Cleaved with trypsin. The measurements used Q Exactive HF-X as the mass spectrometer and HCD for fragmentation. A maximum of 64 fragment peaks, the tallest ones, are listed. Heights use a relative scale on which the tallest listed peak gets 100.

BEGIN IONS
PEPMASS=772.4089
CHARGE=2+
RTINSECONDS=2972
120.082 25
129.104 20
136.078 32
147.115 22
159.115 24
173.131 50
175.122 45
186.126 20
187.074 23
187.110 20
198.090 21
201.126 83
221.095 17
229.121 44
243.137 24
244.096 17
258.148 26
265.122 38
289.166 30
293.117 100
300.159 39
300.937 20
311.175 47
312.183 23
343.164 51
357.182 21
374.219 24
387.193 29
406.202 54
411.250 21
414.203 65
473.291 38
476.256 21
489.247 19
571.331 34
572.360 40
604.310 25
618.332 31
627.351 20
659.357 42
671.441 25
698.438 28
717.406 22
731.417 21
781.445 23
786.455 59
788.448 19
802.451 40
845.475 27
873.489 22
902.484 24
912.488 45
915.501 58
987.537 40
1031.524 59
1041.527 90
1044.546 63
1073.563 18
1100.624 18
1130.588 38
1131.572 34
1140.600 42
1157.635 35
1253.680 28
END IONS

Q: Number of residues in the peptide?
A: The peptide is 14 residues long.

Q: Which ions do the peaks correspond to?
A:
175.12,y1 +R
289.17,y2 +N
473.29,y4 +AI
572.36,y5 +V
786.46,y7 +N[Deamidated]V
915.50,y8 +E
1044.55,y9 +E
1157.64,y10 +L
201.13,b2 +SL
258.15,b3 +G
387.19,b4 +E
1140.60,y10-NH3
173.13,a2
300.16,int(LGE)

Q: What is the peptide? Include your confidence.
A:
* SLGELEEN[Deamidated]VVAINR (very high)

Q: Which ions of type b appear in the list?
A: b2, b3 and b4.

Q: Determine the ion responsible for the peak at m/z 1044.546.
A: For m/z 1044.546, the assignment is y9: the last 9 residues (EENVVAINR), charge 1+.

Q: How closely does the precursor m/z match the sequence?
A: Theory gives m/z 772.4018; the error is then +9.3 ppm.

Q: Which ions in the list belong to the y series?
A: y1, y2, y4, y5, y7, y8, y9 and y10.